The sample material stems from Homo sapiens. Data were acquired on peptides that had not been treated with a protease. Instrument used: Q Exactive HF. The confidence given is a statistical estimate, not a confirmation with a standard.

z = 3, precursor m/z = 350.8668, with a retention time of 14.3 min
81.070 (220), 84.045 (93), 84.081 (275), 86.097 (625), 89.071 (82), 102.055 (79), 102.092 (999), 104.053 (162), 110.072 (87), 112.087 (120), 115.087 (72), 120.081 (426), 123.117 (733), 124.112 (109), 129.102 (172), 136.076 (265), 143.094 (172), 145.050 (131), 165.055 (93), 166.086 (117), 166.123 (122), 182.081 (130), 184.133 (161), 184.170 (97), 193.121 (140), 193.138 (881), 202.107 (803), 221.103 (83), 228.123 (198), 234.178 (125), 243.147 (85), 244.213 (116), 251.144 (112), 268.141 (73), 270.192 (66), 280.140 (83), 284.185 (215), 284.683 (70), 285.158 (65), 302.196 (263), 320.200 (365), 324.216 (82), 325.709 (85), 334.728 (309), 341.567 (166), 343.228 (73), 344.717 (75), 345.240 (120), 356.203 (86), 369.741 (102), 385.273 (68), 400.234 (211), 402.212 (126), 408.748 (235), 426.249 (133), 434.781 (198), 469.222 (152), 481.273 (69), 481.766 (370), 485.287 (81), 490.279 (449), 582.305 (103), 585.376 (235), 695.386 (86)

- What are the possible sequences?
  AQRLIRMY [99%]

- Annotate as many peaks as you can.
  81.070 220 ?
84.045 93 imm(Q-NH3)
84.081 275 ?
86.097 625 imm(L/I)
89.071 82 ?
102.055 79 ?
102.092 999 ?
104.053 162 imm(M)
110.072 87 ?
112.087 120 imm(R-NH3)
115.087 72 ?
120.081 426 ?
123.117 733 ?
124.112 109 ?
129.102 172 ?
136.076 265 imm(Y)
143.094 172 ?
145.050 131 ?
165.055 93 ?
166.086 117 ?
166.123 122 ?
182.081 130 y1
184.133 161 ?
184.170 97 ?
193.121 140 ?
193.138 881 ?
202.107 803 ?
221.103 83 ?
228.123 198 ?
234.178 125 ?
243.147 85 ?
244.213 116 ?
251.144 112 ?
268.141 73 ?
270.192 66 ?
280.140 83 ?
284.185 215 ?
284.683 70 ?
285.158 65 ?
302.196 263 ?
320.200 365 ?
324.216 82 ?
325.709 85 ?
334.728 309 ?
341.567 166 ?
343.228 73 ?
344.717 75 ?
345.240 120 ?
356.203 86 b3
369.741 102 b6++
385.273 68 ?
400.234 211 ?
402.212 126 ?
408.748 235 ?
426.249 133 y6++
434.781 198 ?
469.222 152 y3
481.273 69 ?
481.766 370 y7-NH3++
485.287 81 ?
490.279 449 y7++
582.305 103 y4
585.376 235 ?
695.386 86 y5

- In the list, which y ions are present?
  y1, y3, y4, y5, y6 and y7.

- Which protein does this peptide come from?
  G patch domain-containing protein 3 (GPATCH3, Q96I76), residues 114 to 121.

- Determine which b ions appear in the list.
  b3 and b6.

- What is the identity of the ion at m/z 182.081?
  At m/z 182.081 the ion is y1, which denotes the last residue (Y), charge 1+.